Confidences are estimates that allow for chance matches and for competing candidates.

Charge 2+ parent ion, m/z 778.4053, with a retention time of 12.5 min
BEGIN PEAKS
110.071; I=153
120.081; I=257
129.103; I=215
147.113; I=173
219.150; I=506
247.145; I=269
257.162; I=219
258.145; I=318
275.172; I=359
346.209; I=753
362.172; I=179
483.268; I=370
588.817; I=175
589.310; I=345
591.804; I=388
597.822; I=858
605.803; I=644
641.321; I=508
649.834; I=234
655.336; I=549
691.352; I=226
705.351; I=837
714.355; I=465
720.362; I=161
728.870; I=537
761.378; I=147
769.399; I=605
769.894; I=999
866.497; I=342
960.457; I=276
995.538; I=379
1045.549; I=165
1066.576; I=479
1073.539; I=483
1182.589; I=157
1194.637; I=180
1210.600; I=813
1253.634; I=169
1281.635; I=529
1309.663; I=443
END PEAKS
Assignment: VFDQAENRLHAQK
How sure: near certain, 99%
Mods: none
Precursor mass error: +3.7 ppm
Explained intensity: 90%
Protein: Ornithine carbamoyltransferase (argF, Q6LZS1)
Order not shown by the fragments: N7-R8
Labelled peaks:
BEGIN PEAKS
110.071; I=153 [imm H]
120.081; I=257 [imm F]
129.103; I=215 [y1-H2O]
147.113; I=173 [y1]
219.150; I=506 [a2]
247.145; I=269 [b2]
257.162; I=219 [y2-H2O]
258.145; I=318 [y2-NH3]
275.172; I=359 [y2]
346.209; I=753 [y3]
362.172; I=179 [b3]
483.268; I=370 [y4]
588.817; I=175 [y10-H2O²⁺]
589.310; I=345 [y10-NH3²⁺]
591.804; I=388 [unassigned]
597.822; I=858 [y10²⁺]
605.803; I=644 [b10²⁺]
641.321; I=508 [b11²⁺]
649.834; I=234 [unassigned]
655.336; I=549 [y11²⁺]
691.352; I=226 [unassigned]
705.351; I=837 [b12²⁺]
714.355; I=465 [unassigned]
720.362; I=161 [y12-NH3²⁺]
728.870; I=537 [y12²⁺]
761.378; I=147 [unassigned]
769.399; I=605 [parent-H2O²⁺]
769.894; I=999 [parent-NH3²⁺]
866.497; I=342 [y7]
960.457; I=276 [b8]
995.538; I=379 [y8]
1045.549; I=165 [a9]
1066.576; I=479 [y9]
1073.539; I=483 [b9]
1182.589; I=157 [unassigned]
1194.637; I=180 [y10]
1210.600; I=813 [b10]
1253.634; I=169 [a11]
1281.635; I=529 [b11]
1309.663; I=443 [y11]
END PEAKS

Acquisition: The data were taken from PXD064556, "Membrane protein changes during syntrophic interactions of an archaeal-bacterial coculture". The study covers Nitratidesulfovibrio vulgaris str. Hildenborough and Methanococcus maripaludis S2. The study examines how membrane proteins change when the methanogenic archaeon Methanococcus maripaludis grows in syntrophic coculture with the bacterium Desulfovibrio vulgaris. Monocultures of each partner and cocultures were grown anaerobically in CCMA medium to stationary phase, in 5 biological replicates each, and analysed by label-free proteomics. Conditions of this sample: treatment: monoculture; material: whole cells; medium: CCMA medium, anaerobic, 37 °C; time: stationary phase. Proteins were cut into peptides with trypsin. The peptide ions were fragmented by HCD; the mass spectrometer was Orbitrap Exploris 480.